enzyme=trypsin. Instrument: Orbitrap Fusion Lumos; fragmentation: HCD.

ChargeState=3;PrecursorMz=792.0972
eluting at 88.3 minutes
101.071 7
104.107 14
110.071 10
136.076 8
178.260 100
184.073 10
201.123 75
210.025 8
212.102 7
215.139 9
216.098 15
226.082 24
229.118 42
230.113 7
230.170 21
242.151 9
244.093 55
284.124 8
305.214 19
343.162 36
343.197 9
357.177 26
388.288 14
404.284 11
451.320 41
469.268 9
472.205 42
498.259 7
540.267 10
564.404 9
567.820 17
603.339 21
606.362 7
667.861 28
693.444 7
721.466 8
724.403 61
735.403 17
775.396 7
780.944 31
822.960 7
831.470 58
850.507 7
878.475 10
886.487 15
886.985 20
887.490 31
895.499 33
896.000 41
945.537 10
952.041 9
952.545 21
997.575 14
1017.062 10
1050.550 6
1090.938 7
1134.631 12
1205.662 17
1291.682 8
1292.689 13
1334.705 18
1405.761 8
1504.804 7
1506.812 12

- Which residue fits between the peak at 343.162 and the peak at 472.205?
  The spacing of 129.043 matches glutamate (E), whose residue mass is 129.043.

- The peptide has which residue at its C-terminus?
  The residue is lysine (K).

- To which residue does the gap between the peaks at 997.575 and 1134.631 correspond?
  Peak-to-peak difference 137.056; matches histidine (H), residue mass 137.059.

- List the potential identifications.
  #1 DLNELQTLIEAHFENRK[+304.2071]	99%

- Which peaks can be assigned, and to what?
  Q immonium 101.071, H immonium 110.071, a2 201.123, int QT-H2O 212.102, int TL 215.139, int NE-CO 216.098, int NE-H2O 226.082, b2 229.118, int QT 230.113, int LQ 242.151, int NE 244.093, whole tag 305.214, b3 343.162, int LQT 343.197, int LNE 357.177, y1 451.320, b4 472.205, y6^2+ 567.820, y7^2+ 603.339, y8^2+ 667.861, y3 721.466, y9^2+ 724.403, y10^2+ 780.944, y11-NH3^2+ 822.960, y11^2+ 831.470, y4 850.507, y12-H2O^2+ 886.487, y12-NH3^2+ 886.985, y12-NH3^2+ iso1 887.490, y12^2+ 895.499, y12^2+ iso1 896.000, y13^2+ 952.041, y5 997.575, y6 1134.631, y7 1205.662, y8 1334.705

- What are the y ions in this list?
  y1, y3, y4, y5, y6, y7, y8, y9, y10, y11, y12 and y13.